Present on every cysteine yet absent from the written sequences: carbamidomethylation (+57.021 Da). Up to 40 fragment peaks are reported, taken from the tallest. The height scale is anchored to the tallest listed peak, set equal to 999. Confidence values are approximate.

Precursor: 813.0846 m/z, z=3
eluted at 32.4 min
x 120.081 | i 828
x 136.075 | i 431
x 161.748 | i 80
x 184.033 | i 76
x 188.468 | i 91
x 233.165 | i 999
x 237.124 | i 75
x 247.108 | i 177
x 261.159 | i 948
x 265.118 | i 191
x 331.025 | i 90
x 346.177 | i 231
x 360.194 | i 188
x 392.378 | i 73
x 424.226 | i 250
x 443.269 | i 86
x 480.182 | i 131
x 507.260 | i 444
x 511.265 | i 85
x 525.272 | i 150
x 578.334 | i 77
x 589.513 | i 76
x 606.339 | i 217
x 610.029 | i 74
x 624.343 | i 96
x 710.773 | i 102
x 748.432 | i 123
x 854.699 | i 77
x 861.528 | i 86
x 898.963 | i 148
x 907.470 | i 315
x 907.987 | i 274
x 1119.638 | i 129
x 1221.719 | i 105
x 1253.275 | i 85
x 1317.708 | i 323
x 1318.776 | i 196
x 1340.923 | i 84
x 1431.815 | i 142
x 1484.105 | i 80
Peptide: FLYTVPNGNNPTGNSLTSERKK
Confidence in the match: probable, 90%
Alternative assignments: nothing close
Elemental formula: C106H169N31O35 | Monoisotopic mass: 2436.2397 Da | Intensity explained: 69% | Backbone bonds with an ion: 7 of 21 | Taxon: Homo sapiens | Measured neutral mass: 2436.232 Da | Residues whose order the peaks leave open: F1-L2, P6-N10, P11-S15, T17-K22
What each peak is:
x 120.081 | i 828 | annotation imm F
x 136.075 | i 431 | annotation imm Y
x 161.748 | i 80 | annotation ?
x 184.033 | i 76 | annotation ?
x 188.468 | i 91 | annotation ?
x 233.165 | i 999 | annotation a2+
x 237.124 | i 75 | annotation int(YT-CO)
x 247.108 | i 177 | annotation int(YT-H2O)
x 261.159 | i 948 | annotation b2+
x 265.118 | i 191 | annotation int(YT)
x 331.025 | i 90 | annotation ?
x 346.177 | i 231 | annotation ?
x 360.194 | i 188 | annotation ?
x 392.378 | i 73 | annotation ?
x 424.226 | i 250 | annotation b3+
x 443.269 | i 86 | annotation ?
x 480.182 | i 131 | annotation ?
x 507.260 | i 444 | annotation b4-H2O+
x 511.265 | i 85 | annotation ?
x 525.272 | i 150 | annotation b4+
x 578.334 | i 77 | annotation ?
x 589.513 | i 76 | annotation ?
x 606.339 | i 217 | annotation b5-H2O+
x 610.029 | i 74 | annotation ?
x 624.343 | i 96 | annotation b5+
x 710.773 | i 102 | annotation ?
x 748.432 | i 123 | annotation y6+
x 854.699 | i 77 | annotation ?
x 861.528 | i 86 | annotation y7+
x 898.963 | i 148 | annotation y17-NH3++
x 907.470 | i 315 | annotation y17++
x 907.987 | i 274 | annotation ?
x 1119.638 | i 129 | annotation ?
x 1221.719 | i 105 | annotation ?
x 1253.275 | i 85 | annotation ?
x 1317.708 | i 323 | annotation y12+
x 1318.776 | i 196 | annotation ?
x 1340.923 | i 84 | annotation ?
x 1431.815 | i 142 | annotation ?
x 1484.105 | i 80 | annotation ?

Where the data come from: The sample originates from Homo sapiens. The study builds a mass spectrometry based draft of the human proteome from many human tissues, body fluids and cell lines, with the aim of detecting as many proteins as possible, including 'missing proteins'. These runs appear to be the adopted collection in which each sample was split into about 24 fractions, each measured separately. Enzyme used for proteolysis: trypsin. Fragmentation used: HCD.